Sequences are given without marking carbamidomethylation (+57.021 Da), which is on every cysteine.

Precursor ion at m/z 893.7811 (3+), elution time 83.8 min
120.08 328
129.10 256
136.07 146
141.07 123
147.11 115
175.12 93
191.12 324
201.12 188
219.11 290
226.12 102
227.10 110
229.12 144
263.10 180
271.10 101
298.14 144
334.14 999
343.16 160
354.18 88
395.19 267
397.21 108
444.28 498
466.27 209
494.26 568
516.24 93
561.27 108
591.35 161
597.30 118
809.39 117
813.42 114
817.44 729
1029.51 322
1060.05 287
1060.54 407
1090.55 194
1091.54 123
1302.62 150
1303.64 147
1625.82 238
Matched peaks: 334.14 = b3, 817.44 = y7, 494.26 = int PPEAV, 444.28 = y4, 120.08 = imm(F), 191.12 = a2, 1029.51 = y9, 219.11 = b2, 1060.05 = y19^2+, 395.19 = int PPEA, 129.10 = y1-H2O, 1625.82 = y14, 201.12 = int TV, 263.10 = int FD, 591.35 = y5, 343.16 = int DLN, 298.14 = int PEA, 229.12 = int DL, 597.30 = int PQQKD, 147.11 = y1, 813.42 = y14^2+, 227.10 = int PE, 397.21 = int PEAV, 561.27 = b5, 226.12 = int PQ, 354.18 = int PQQ
Putative IDs:
- AFDLNPPEAVPQQKDPDPEFPTVK 90%
Formula: C122H183N29O39; Calculated monoisotopic mass: 2678.3228 Da; Mass error: -0.5 ppm; From protein: Phosphoglucomutase 2 (Pgm2, F7FLB2); Location: 300-323; Order taken from the database: A1-F2, L4-N5, P6-V10, P11-D15, P16-D17, P18-E19, P21-V23

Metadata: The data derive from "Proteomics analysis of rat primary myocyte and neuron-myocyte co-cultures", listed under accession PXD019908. The sample analysed here came from Rattus norvegicus. Enzymatic digestion was performed using trypsin. Instrument = Q Exactive.